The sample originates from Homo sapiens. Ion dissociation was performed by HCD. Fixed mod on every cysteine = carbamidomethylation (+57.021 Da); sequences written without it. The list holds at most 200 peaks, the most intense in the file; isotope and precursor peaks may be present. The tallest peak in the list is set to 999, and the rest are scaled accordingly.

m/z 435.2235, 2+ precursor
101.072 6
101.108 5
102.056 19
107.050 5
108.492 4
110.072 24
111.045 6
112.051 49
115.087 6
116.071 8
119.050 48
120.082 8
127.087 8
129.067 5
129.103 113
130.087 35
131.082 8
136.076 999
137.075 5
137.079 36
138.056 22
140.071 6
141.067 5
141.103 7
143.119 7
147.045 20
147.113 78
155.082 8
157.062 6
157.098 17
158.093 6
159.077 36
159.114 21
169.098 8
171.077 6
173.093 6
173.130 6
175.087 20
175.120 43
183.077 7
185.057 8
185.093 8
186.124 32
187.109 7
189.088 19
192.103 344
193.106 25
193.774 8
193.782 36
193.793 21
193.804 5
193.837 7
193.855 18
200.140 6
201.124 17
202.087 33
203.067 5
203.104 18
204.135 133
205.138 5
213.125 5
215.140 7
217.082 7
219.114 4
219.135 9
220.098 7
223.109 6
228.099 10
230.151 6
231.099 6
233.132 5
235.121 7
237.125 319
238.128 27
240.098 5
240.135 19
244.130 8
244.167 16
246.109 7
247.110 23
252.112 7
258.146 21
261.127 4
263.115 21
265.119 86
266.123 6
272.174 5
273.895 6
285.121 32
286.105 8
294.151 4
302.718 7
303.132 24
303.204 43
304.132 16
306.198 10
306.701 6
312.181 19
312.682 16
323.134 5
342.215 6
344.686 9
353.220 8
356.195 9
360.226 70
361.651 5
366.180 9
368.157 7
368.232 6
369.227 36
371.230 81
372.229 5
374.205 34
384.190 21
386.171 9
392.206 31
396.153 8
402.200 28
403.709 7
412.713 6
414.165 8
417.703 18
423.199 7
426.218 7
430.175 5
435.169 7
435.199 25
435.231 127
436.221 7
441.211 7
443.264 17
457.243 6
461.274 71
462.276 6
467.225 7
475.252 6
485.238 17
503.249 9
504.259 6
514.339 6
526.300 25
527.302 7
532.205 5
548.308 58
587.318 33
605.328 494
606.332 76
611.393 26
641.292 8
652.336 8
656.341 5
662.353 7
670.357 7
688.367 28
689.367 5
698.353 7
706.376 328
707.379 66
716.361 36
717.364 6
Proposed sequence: YTGSTGVGK
Confidence: 0.99
Chemical formula: C37H60N10O14
Calculated mass: 868.4290 Da
Mass error: +3.9 ppm
Source protein: Aldehyde dehydrogenase, dimeric NADP-preferring (ALDH3A1, P30838)
Order not shown by the fragments: none
Annotated peaks: 101.108 -> Imm-K, 129.103 -> y1-H2O, 130.087 -> y1-NH3, 131.082 -> int TG-CO, 136.076 -> Imm-Y, 137.079 -> Imm-Y isotope, 141.067 -> int TG-H2O, 147.113 -> y1, 157.098 -> int GV, 159.077 -> int TG, 171.077 -> int ST-H2O, 186.124 -> y2-H2O, 187.109 -> y2-NH3, 189.088 -> int ST, 204.135 -> y2, 205.138 -> y2 isotope, 228.099 -> int TGS-H2O, 237.125 -> a2, 238.128 -> a2 isotope, 240.135 -> int TGV-H2O, 246.109 -> int TGS, 247.110 -> b2-H2O, 258.146 -> int TGV, 265.119 -> b2, 266.123 -> b2 isotope, 303.132 -> int GSTG, 303.204 -> y3, 342.215 -> y4-H2O, 344.686 -> y8-H2O 2+, 360.226 -> y4, 426.218 -> p-H2O 2+, 443.264 -> y5-H2O, 461.274 -> y5, 462.276 -> y5 isotope, 548.308 -> y6, 587.318 -> y7-H2O, 605.328 -> y7, 606.332 -> y7 isotope, 688.367 -> y8-H2O, 689.367 -> y8-H2O isotope, 706.376 -> y8, 707.379 -> y8 isotope